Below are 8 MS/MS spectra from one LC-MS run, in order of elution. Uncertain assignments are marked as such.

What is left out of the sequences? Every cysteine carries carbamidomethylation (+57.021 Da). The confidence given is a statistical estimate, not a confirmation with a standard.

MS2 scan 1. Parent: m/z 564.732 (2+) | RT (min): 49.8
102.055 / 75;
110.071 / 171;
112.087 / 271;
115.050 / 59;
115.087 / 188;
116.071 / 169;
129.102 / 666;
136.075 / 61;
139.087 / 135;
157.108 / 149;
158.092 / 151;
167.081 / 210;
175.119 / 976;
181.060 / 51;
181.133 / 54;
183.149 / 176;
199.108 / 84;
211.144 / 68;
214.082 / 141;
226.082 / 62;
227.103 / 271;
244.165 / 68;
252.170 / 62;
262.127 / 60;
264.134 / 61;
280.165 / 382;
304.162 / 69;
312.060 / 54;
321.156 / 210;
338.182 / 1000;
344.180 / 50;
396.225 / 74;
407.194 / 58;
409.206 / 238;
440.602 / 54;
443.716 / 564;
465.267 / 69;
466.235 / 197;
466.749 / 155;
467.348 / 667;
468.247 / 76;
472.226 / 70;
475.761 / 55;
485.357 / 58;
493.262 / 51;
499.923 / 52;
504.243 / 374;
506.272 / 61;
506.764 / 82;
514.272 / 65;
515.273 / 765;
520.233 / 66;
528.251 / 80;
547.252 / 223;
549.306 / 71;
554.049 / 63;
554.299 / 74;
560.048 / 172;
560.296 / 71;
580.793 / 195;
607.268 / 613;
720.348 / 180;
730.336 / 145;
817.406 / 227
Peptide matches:
1. SGS[+79.9663]PISSEER - high, 98%
Mods: phosphorylation on S3 | Monoisotopic mass: 1127.4496 Da
Marked peaks: y1 = 175.119; y2 = 304.162; y4 = 520.233; y5 = 607.268; y6 = 720.348; y7 = 817.406; y7++ = 409.206; b3 = 312.060; y1-H2O = 157.108; y1-NH3 = 158.092; y8-H3PO4++ = 443.716; y9-H3PO4++ = 472.226; b3-H3PO4 = 214.082; imm E = 102.055; imm R-NH3 = 112.087

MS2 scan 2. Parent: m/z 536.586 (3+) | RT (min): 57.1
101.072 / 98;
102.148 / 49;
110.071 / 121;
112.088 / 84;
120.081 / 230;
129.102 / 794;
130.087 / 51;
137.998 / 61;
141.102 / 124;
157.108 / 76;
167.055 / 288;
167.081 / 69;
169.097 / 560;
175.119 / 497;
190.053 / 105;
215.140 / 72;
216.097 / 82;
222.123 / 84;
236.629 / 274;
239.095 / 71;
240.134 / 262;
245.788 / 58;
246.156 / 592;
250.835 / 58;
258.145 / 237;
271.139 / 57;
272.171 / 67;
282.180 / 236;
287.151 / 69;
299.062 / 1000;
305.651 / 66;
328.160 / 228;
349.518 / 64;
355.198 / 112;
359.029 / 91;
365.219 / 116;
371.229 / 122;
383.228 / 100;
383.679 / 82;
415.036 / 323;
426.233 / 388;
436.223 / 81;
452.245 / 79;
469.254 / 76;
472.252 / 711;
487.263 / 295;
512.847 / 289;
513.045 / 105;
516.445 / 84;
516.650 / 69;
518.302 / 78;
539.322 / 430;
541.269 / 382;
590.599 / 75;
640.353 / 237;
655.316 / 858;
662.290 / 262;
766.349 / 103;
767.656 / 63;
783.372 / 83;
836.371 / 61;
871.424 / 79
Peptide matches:
1. KEPAITSQNS[+79.9663]PEAR - high, 99%
Mods: phosphorylation on S10 | Monoisotopic mass: 1606.7352 Da
Marked peaks: y1 = 175.119; y2 = 246.156; y4 = 472.252; y4++ = 236.629; b2 = 258.145; b3 = 355.198; b4 = 426.233; b5 = 539.322; y1-H2O = 157.108; y5-H3PO4 = 541.269; y5-H3PO4++ = 271.139; y6-H3PO4 = 655.316; y6-H3PO4++ = 328.160; y7-H3PO4 = 783.372; b2-H2O = 240.134; b3-H2O++ = 169.097; int IT = 215.140; int SQ = 216.097; int PAI = 282.180; int PAIT = 383.228; imm Q = 101.072; imm R-NH3 = 112.088

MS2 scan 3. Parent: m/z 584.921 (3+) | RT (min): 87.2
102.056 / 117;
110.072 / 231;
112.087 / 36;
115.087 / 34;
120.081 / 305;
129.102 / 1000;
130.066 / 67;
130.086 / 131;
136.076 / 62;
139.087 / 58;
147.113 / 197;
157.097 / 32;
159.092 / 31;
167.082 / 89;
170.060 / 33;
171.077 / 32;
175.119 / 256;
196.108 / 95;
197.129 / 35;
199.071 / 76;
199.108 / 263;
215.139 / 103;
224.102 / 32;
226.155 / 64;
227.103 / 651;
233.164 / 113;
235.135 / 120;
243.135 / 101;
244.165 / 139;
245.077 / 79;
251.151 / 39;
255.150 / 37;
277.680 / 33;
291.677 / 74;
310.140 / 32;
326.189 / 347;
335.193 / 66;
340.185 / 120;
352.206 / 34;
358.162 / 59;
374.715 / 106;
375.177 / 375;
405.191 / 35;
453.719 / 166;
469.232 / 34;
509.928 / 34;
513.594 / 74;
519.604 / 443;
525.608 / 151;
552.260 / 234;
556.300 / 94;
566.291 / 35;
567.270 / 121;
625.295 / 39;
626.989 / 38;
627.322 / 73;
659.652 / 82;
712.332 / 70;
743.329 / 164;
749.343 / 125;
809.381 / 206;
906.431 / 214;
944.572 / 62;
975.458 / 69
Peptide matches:
1. RRSS[+79.9663]LS[+79.9663]PPSSAYER - low, 55%
2. RRS[+79.9663]SLS[+79.9663]PPSSAYER - low, 40%
Marked peaks (best match): y1 = 175.119; y5 = 625.295; y6 = 712.332; y7 = 809.381; y7++ = 405.191; y8 = 906.431; y8++ = 453.719; y9-H3PO4 = 975.458; b4-H3PO4++ = 235.135; b5-H3PO4++ = 291.677; b6-H3PO4 = 749.343; b6-H3PO4++ = 375.177; precursor-H3PO4+++ = 552.260; imm E = 102.056; imm R-NH3 = 112.087; imm Y = 136.076

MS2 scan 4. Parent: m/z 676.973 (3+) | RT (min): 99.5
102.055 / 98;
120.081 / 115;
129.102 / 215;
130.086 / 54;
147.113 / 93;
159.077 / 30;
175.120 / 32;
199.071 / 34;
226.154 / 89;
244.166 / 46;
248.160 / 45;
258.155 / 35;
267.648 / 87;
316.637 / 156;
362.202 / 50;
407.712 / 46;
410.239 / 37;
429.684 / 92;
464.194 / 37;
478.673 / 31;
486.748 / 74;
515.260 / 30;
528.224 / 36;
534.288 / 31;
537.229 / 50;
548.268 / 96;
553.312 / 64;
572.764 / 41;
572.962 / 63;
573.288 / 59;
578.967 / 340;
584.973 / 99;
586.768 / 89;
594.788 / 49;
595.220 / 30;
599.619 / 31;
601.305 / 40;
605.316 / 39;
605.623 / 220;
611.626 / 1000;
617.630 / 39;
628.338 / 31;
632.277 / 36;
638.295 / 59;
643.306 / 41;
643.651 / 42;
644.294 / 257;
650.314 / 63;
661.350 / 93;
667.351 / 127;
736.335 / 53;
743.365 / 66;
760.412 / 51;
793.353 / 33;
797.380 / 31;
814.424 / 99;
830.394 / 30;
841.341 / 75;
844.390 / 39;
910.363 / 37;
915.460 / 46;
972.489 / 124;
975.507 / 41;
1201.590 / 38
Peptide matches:
1. RTS[+79.9663]STLDSEGTFNSYRK - low, 50%
2. RTSS[+79.9663]TLDSEGTFNSYRK - very low, 30%
3. RTSST[+79.9663]LDSEGTFNSYRK - very low, 15%
Marked peaks (best match): y1 = 147.113; y4 = 553.312; y5 = 667.351; y6 = 814.424; y6++ = 407.712; y7 = 915.460; y8 = 972.489; y8++ = 486.748; y10++ = 594.788; b2 = 258.155; b7 = 841.341; y1-H2O = 129.102; y1-NH3 = 130.086; y5-NH3 = 650.314; y6-NH3 = 797.380; y11-H2O++ = 643.306; b5-H3PO4 = 515.260; b5-H2O = 595.220; b6-H3PO4 = 628.338; b7-H3PO4 = 743.365; b8-H3PO4 = 830.394; b8-H2O = 910.363; imm E = 102.055; imm F = 120.081

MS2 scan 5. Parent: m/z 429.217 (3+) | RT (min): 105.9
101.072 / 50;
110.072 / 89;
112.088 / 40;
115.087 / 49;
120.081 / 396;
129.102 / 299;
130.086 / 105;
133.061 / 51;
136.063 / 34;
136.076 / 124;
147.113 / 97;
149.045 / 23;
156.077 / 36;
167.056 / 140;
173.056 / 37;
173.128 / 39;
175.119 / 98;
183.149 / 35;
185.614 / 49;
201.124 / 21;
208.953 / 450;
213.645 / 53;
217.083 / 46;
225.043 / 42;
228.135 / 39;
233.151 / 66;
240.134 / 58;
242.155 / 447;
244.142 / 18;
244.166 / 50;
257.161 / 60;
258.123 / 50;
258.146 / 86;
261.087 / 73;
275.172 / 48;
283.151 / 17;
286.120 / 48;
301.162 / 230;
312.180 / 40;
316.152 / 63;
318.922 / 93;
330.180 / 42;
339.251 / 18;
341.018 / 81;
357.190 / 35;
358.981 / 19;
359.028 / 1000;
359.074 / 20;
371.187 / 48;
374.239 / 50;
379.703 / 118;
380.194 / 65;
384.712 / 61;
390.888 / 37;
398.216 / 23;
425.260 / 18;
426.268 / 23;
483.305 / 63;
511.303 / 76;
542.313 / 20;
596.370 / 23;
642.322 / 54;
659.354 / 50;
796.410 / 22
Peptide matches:
1. GSRPLS[+79.9663]SFVQK - low, 55%
2. GSRPLSS[+79.9663]FVQK - low, 45%
Marked peaks (best match): y1 = 147.113; y2 = 275.172; y3 = 374.239; b3 = 301.162; b4 = 398.216; b5 = 511.303; y1-H2O = 129.102; y1-NH3 = 130.086; y2-H2O = 257.161; y2-NH3 = 258.146; b3-H2O = 283.151; a5 = 483.305; imm Q = 101.072; imm R-NH3 = 112.088; imm F = 120.081

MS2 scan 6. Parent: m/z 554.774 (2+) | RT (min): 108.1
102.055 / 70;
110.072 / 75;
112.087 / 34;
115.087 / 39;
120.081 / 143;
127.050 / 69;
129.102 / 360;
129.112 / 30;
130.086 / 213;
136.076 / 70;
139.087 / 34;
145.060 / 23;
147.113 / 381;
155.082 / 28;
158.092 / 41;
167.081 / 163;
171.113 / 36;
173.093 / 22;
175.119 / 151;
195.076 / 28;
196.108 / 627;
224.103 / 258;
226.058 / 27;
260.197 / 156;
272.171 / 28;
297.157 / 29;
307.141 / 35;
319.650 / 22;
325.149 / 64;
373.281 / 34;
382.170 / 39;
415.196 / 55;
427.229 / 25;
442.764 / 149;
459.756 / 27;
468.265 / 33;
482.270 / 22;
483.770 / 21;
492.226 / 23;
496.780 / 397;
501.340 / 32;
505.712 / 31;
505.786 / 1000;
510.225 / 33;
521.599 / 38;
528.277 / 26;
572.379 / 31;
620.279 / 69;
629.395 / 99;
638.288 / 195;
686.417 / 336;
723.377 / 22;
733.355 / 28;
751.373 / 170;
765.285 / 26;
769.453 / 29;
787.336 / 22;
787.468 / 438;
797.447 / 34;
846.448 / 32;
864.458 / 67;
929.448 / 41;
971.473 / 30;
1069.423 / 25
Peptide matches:
1. GS[+79.9663]PTGGAQLLK - high, 99%
Mods: phosphorylation on S2 | Monoisotopic mass: 1107.5325 Da | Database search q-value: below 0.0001
Marked peaks: y1 = 147.113; y2 = 260.197; y3 = 373.281; y4 = 501.340; y5 = 572.379; y6 = 629.395; y7 = 686.417; y8 = 787.468; y9++ = 442.764; y1-H2O = 129.102; y1-NH3 = 130.086; y8-H2O = 769.453; b2-H3PO4 = 127.050; b3-H3PO4 = 224.103; b4-H3PO4 = 325.149; b5-H3PO4 = 382.170; b8-H3PO4 = 638.288; b9-H3PO4 = 751.373; b10-H3PO4 = 864.458; precursor-H3PO4++ = 505.786

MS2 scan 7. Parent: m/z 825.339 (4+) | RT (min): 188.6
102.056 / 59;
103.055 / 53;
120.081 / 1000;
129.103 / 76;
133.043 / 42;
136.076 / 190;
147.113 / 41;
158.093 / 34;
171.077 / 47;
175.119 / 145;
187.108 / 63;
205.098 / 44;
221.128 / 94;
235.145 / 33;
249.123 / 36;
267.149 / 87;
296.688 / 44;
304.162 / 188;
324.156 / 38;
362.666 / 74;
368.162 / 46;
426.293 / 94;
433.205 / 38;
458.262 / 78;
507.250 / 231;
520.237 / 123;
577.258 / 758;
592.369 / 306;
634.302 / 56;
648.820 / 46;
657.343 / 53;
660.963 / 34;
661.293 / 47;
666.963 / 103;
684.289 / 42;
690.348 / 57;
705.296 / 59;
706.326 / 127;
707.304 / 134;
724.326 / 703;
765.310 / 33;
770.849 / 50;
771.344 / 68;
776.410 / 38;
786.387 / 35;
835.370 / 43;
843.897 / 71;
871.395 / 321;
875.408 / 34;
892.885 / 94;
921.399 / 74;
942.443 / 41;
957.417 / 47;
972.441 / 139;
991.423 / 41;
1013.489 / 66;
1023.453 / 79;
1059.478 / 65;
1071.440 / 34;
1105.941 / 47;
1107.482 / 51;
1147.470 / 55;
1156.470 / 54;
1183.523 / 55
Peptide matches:
1. LRRPS[+79.9663]PPEPWDEEDGAS[+79.9663]CSTFFGSEER - high, 99%
Mods: phosphorylation on S5 and phosphorylation on S17 | Monoisotopic mass: 3297.3112 Da | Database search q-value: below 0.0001
Marked peaks: y1 = 175.119; y2 = 304.162; y3 = 433.205; y4 = 520.237; y5 = 577.258; y6 = 724.326; y6++ = 362.666; y7 = 871.395; y8 = 972.441; y9 = 1059.478; b3 = 426.293; b5 = 690.348; b8 = 1013.489; b8++ = 507.250; b10++ = 648.820; b11++ = 706.326; b12++ = 770.849; b13++ = 835.370; b14++ = 892.885; b15++ = 921.399; y1-NH3 = 158.093; y6-NH3 = 707.304; b5-H3PO4 = 592.369; b5-H3PO4++ = 296.688; b8-H3PO4++ = 458.262; b11-H3PO4++ = 657.343; b13-H3PO4++ = 786.387; b14-H3PO4++ = 843.897; b17-H3PO4++ = 991.423; b18-H3PO4++ = 1071.440; int FG = 205.098; int TF-CO = 221.128; int TF = 249.123; int PPE = 324.156; imm E = 102.056; imm F = 120.081; imm C(cam) = 133.043; b12++ iso1 = 771.344

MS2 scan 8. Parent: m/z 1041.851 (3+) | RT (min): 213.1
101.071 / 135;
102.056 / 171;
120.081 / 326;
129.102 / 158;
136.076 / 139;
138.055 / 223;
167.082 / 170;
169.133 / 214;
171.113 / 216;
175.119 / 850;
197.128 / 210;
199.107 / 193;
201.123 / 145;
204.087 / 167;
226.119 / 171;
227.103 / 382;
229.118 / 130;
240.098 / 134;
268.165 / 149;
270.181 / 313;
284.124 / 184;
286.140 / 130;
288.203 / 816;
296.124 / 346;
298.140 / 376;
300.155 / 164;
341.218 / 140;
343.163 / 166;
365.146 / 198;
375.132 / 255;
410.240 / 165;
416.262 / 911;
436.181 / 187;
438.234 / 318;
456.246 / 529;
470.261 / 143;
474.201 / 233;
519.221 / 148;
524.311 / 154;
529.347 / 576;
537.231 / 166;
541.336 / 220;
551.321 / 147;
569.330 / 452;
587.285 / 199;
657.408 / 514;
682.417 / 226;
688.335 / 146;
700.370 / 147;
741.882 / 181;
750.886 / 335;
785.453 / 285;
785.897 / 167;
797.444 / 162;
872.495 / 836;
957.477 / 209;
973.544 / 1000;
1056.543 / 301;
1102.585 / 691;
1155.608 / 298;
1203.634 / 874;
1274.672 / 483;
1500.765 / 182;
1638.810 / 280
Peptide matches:
1. LGVADIIDCVVLTSS[+79.9663]PEATETSQQLQLR - low, 60%
2. LGVADIIDCVVLTS[+79.9663]SPEATETSQQLQLR - very low, 25%
3. LGVADIIDCVVLT[+79.9663]SSPEATETSQQLQLR - very low, 15%
Marked peaks (best match): y1 = 175.119; y2 = 288.203; y3 = 416.262; y4 = 529.347; y5 = 657.408; y7 = 872.495; y8 = 973.544; y9 = 1102.585; y10 = 1203.634; y11 = 1274.672; y13 = 1500.765; y13++ = 750.886; b2 = 171.113; b3 = 270.181; b4 = 341.218; b5 = 456.246; b6 = 569.330; b7 = 682.417; b8 = 797.444; b9 = 957.477; b10 = 1056.543; b11 = 1155.608; y13-H2O++ = 741.882; b5-H2O = 438.234; b6-H2O = 551.321; a6 = 541.336; int PE-CO = 199.107; int DI-CO = 201.123; int PE = 227.103; int DI = 229.118; int VAD = 286.140; int PEA = 298.140; int ADI = 300.155; int GVAD = 343.163; int DCV = 375.132; int DCVV = 474.201; imm Q = 101.071; imm E = 102.056

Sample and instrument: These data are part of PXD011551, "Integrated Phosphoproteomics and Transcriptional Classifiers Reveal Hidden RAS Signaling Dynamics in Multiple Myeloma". Taxon: Homo sapiens. Phosphoproteomics of human multiple myeloma cell lines to study RAS-related signaling. Here two lines, MM.1S and AMO-1, are profiled in three biological replicates each, label-free. Cells lysed in guanidine HCl, trypsin digested, desalted on C18, phosphopeptides enriched by Fe3+-IMAC; nanoLC 3.5 h gradient on C18, Q Exactive Plus, data-dependent HCD, label-free. The sample: health: multiple myeloma; strain: MM.1S; extract: phosphopeptide enrichment (Fe3+-IMAC). The digestion used trypsin. Acquisition details: instrument Q Exactive Plus, fragmentation HCD.